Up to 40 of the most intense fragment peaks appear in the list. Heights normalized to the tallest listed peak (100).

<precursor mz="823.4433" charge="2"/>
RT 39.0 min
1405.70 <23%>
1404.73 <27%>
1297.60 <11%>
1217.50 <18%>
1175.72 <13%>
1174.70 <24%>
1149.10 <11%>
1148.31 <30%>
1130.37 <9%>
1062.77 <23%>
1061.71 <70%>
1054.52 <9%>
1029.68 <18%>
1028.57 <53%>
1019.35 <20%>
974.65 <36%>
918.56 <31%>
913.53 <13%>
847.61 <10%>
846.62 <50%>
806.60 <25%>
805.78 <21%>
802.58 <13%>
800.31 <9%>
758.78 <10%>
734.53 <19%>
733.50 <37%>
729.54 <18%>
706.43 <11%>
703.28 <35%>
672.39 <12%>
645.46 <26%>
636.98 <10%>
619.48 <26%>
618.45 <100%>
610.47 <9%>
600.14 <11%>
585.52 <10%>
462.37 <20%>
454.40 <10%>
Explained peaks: 462.37 y4, 618.45 y6, 733.50 y7, 846.62 y8, 974.65 y9, 1061.71 y10, 1174.70 y11, 645.46 y12^2, 1404.73 y13, 703.28 y13^2, 672.39 b6, 913.53 b8, 1028.57 b9, 454.40 b4-H2O, 619.48 y6 13C, 734.53 y7 13C, 847.61 y8 13C, 1029.68 b9 13C, 1062.77 y10 13C, 1175.72 y11 13C, 1405.70 y13 13C
Proposed sequence: LQDDISKLDGVISSR 99%
Calculated monoisotopic mass: 1644.8683 Da | Mass error: +2.3 ppm | Backbone bonds with an ion: 9 of 14 | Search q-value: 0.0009 | Observed mass: 1644.872 Da

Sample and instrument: Conditions of this sample: organism: Thraustochytrium sp; strain: ATCC 26185; material: cells; treatment: NaCl 0 g/L. The sample was digested using trypsin. Fragmentation type: CID. Fragment masses are of low resolution, good to about 0.5 m/z.